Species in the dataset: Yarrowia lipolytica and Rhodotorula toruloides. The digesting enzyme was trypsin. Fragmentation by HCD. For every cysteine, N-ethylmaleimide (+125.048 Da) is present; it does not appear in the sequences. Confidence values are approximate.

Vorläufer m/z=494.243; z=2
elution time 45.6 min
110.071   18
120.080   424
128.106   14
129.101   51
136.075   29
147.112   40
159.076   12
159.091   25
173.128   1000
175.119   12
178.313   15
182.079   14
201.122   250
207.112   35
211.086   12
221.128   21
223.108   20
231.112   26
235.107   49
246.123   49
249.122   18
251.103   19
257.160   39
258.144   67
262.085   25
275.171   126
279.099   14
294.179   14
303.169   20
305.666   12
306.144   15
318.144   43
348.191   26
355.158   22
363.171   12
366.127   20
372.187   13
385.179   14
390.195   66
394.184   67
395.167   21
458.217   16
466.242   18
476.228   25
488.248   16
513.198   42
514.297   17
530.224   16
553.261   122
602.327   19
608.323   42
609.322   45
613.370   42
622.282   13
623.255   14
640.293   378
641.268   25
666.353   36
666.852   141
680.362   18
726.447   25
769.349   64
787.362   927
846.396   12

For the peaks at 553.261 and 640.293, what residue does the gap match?
The gap comes to 87.032. The residue that fits is serine (S), residue mass 87.032.

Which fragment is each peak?
120.080 = imm(F), 129.101 = y1-H2O, 136.075 = imm(Y), 147.112 = y1, 173.128 = a2, 201.122 = b2, 207.112 = internal FS-CO, 223.108 = internal SY-CO, 235.107 = internal FS, 251.103 = internal SY, 257.160 = y2-H2O, 258.144 = y2-NH3, 275.171 = y2, 279.099 = internal YD, 348.191 = b3, 366.127 = internal SYD, 372.187 = y3-H2O, 385.179 = y6-H2O++, 390.195 = y3, 394.184 = y6++, 513.198 = internal FSYD, 553.261 = y4, 622.282 = y5-H2O, 640.293 = y5, 769.349 = y6-H2O, 787.362 = y6

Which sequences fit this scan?
SLFSYDQK (prob. 0.99)

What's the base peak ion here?
For m/z 173.128, the assignment is a2: the first 2 residues (SL), charge 1+, minus CO.

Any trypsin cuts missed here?
Missed cleavages: none.

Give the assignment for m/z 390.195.
m/z 390.195: y3, the last 3 residues (DQK), charge 1+.